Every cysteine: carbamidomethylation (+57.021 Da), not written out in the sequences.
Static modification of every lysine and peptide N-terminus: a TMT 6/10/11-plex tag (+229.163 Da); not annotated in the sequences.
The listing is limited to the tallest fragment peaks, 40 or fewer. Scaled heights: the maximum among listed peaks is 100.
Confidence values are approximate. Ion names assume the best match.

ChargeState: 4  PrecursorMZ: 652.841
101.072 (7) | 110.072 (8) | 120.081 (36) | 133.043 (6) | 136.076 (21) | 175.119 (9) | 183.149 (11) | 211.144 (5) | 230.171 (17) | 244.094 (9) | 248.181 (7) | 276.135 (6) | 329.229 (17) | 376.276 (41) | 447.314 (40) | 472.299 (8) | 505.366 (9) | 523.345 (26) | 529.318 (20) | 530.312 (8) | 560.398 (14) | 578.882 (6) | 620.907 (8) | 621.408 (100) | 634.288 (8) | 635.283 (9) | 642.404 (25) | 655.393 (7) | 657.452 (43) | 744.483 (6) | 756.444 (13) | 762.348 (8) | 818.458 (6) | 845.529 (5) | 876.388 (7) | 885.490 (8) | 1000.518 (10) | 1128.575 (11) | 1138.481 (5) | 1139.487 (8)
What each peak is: 376.276 [y1], 447.314 [y2], 560.398 [y3], 657.452 [y4], 329.229 [y4 2+], 744.483 [y5], 845.529 [y6], 472.299 [b2], 529.318 [b3], 642.404 [b4], 756.444 [b5], 885.490 [b6], 1000.518 [b7], 1128.575 [b8], 183.149 [internal-PL-CO], 211.144 [internal-PL], 244.094 [internal-NE], 276.135 [internal-QF], 101.072 [imm. Q], 120.081 [imm. F], 133.043 [imm. C(cam)], 230.171 [whole tag]
Best match: EIGINEDQFQEACTSPLAK
Confidence: confident
Other contenders: n/a
Mods: only the fixed ones | Share of listed intensity explained: 58% | Precursor neutral mass: 2607.335 Da | Order not fixed by the main ion series: E1-I2, F9-C13

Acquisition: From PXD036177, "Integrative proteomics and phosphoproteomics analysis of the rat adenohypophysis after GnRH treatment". Sampled organism(s): Rattus norvegicus. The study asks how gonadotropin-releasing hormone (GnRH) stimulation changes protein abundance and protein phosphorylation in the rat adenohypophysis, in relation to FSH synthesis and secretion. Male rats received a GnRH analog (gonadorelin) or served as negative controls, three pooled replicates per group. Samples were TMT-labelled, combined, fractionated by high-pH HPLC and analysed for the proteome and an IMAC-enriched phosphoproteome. Sample conditions: material: adenohypophysis; multiplexed conditions: negative control and GnRH (gonadorelin) treated. Protein cleavage by trypsin. The instrument was Q Exactive HF, and the fragmentation method was HCD.